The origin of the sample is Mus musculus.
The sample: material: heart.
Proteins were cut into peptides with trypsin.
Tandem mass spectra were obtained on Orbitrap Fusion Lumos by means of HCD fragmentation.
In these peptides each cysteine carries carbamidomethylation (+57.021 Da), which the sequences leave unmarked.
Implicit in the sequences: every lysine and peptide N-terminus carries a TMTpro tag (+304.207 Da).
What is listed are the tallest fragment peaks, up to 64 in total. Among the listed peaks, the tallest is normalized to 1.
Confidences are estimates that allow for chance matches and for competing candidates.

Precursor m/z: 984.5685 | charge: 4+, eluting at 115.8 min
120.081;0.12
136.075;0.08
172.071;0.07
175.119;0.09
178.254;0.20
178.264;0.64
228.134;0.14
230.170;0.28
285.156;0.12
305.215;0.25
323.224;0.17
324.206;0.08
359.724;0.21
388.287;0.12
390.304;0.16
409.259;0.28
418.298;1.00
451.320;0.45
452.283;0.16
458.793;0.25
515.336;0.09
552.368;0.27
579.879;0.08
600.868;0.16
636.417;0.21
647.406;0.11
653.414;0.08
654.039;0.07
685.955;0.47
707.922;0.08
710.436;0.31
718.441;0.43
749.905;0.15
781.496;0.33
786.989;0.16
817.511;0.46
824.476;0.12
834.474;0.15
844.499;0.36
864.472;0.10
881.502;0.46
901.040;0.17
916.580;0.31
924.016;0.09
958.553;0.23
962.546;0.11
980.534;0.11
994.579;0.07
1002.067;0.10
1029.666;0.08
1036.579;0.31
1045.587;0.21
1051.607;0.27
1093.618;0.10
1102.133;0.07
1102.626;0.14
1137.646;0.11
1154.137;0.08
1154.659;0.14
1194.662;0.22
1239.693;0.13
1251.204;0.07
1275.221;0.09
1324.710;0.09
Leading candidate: LPPNKLVSDDLDSSLANLVGNLGIGNGTTK - 99%
Theoretical neutral mass: 3934.2197 Da | Backbone bonds with an ion: 22 of 29 | Protein: Phosphatidylinositol-binding clathrin assembly protein (Picalm, Q7M6Y3) | Protein positions: 530-559 | Protein's organism: Mus musculus | Observed mass: 3934.245 Da | Stretches of unproven order: P2-K5, S8-D9, V19-L22
Peak assignments: 172.071 internal-GN; 228.134 internal-NL; 285.156 internal-GNL; 305.215 whole tag; 390.304 a1; 418.298 b1; 451.320 y1; 552.368 y2; 579.879 b5++; 636.417 b6++; 653.414 y3; 685.955 b7++; 710.436 y4; 786.989 b9++; 824.476 y5; 844.499 b10++; 864.472 y6-NH3; 881.502 y6; 901.040 b11++; 958.553 b12++; 994.579 y7; 1002.067 b13++; 1036.579 b14-H2O++; 1045.587 b14++; 1051.607 y8; 1093.618 b15-NH3++; 1102.133 b15++; 1102.626 b15++ M+1; 1137.646 b16++; 1194.662 b17++; 1251.204 b18++
Likely interfering peptide: GITAAVVINGSVAAVGNTISYKDETIPPVSLLR, 4+, precursor 984.32. Ions: 175.119 y1; 647.406 b4; 718.441 b5; 781.496 y7; 817.511 b6; 916.580 b7; 1029.666 b8; 1239.693 y11